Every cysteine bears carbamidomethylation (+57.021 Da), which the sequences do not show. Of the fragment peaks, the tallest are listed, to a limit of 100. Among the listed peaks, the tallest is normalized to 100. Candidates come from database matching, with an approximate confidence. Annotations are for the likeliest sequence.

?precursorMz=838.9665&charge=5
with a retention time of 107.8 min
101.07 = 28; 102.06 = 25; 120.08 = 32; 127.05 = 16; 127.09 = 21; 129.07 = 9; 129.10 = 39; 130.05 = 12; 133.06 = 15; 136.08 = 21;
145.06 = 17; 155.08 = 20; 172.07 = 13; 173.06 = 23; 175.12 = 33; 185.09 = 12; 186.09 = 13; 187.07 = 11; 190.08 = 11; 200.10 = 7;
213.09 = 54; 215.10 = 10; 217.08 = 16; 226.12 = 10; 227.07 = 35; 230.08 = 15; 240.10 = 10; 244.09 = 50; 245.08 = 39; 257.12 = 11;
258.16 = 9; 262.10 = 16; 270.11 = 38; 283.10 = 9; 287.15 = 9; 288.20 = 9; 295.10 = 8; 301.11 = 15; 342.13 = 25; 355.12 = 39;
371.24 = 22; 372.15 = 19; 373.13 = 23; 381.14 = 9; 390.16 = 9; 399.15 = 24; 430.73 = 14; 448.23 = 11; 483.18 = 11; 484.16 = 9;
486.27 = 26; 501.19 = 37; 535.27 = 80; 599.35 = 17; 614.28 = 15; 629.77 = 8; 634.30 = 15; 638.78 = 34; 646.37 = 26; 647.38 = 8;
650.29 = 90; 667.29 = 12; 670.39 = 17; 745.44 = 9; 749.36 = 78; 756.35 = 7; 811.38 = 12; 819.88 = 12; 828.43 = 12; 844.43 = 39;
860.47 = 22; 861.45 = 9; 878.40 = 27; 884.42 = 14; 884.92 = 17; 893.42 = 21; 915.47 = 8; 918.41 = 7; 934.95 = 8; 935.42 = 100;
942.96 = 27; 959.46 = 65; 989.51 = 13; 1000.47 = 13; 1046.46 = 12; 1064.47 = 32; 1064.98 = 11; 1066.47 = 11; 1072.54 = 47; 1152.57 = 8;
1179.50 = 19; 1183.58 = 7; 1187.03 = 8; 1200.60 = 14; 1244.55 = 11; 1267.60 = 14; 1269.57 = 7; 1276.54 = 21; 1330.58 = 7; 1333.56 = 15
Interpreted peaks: Imm-Q 101.07; Imm-E 102.06; Imm-F 120.08; int. GP-CO 127.09; int. AG 129.07; Imm-Y 136.08; int. DG-CO 145.06; int. GP 155.08; int. DG 173.06; y1 175.12; int. PD-CO 185.09; int. GQ 186.09; int. EG 187.07; int. QA 200.10; int. PD 213.09; int. VD 215.10; int. DE-CO 217.08; int. AGP 226.12; int. DE-H2O 227.07; int. DGG 230.08; int. EN 244.09; int. DE 245.08; int. GQA 257.12; int. GPD 270.11; b2-NH3 287.15; y2 288.20; int. DGQ 301.11; int. PDE 342.13; int. DGQA 372.15; int. GPDE 399.15; b7 2+ 430.73; y3 448.23; y4 535.27; y11-H2O 2+ 629.77; b10 2+ 634.30; y11 2+ 638.78; b5 646.37; y5 650.29; y12 2+ 667.29; b6 745.44; y6 749.36; b13-NH3 2+ 811.38; b13 2+ 819.88; b7 860.47; y7 878.40; b14-H2O 2+ 884.42; b14-NH3 2+ 884.92; b14 2+ 893.42; y8 935.42; b15 2+ 942.96; b8 989.51; b16 2+ 1000.47; y9-H2O 1046.46; y9 1064.47; b17 2+ 1064.98; b9 1152.57; y10 1179.50; b19 2+ 1187.03; b10 1267.60; y11 1276.54; y12 1333.56
Candidates:
* FRKVDVDEYDENKFVDEEDGGDGQAGPDEGEVDSCLR | 0.99
Modified residues: only the fixed ones | Monoisotopic mass: 4189.7931 Da | Matched intensity: 69% | Taxon: Homo sapiens | Neutral mass: 4189.796 Da | Residues whose order the peaks leave open: F1-D5, E11-K13, E18-D19, G20-A25

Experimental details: The sample under study is from Homo sapiens. Experimental condition: material: peripheral blood mononuclear cells; treatment: untreated control; extract: cytoplasmic proteins; method: LC-MS/MS, Q Exactive. Protease: trypsin. How were the ions fragmented? By HCD.